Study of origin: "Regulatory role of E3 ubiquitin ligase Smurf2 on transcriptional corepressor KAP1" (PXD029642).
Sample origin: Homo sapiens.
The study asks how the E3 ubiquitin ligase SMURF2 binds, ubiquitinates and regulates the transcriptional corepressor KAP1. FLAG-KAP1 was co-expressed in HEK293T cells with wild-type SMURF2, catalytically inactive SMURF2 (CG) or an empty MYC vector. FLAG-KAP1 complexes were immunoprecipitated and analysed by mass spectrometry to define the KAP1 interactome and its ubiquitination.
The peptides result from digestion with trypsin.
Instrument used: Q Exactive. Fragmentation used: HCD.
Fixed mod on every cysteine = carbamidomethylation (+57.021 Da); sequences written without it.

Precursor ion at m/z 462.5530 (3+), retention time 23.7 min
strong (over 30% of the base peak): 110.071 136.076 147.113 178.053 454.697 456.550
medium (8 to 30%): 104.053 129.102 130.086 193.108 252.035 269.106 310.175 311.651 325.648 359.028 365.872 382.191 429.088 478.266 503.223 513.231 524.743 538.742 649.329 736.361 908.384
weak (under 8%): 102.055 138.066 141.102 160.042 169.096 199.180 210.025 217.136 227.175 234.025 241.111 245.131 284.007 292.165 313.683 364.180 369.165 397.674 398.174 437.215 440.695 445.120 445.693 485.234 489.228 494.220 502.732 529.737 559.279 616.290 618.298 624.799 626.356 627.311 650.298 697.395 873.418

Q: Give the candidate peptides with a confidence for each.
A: HMIMHSGNPAYK - confident

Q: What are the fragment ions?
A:
104.053,imm(M)
110.071,imm(H)
129.102,y1-18
130.086,y1-17
136.076,imm(Y)
141.102,int. PA-28
147.113,y1
169.096,int. PA
217.136,int. MI-28
241.111,a2
245.131,int. MI
269.106,b2
292.165,y2-18
310.175,y2
325.648,b5^2
364.180,b3-18
369.165,b6^2
382.191,b3
397.674,b7^2
437.215,y8^2
445.693,b8-18^2
454.697,b8^2
456.550,precursor-18^3
478.266,y4
485.234,a4
494.220,b9-18^2
502.732,y9^2
503.223,b9^2
513.231,b4
529.737,b10-18^2
538.742,b10^2
559.279,y10^2
624.799,y11^2
649.329,y6
736.361,y7
873.418,y8
908.384,b8

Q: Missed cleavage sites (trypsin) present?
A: No missed cleavages.

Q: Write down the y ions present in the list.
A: y1, y2, y4, y6, y7, y8, y9, y10 and y11.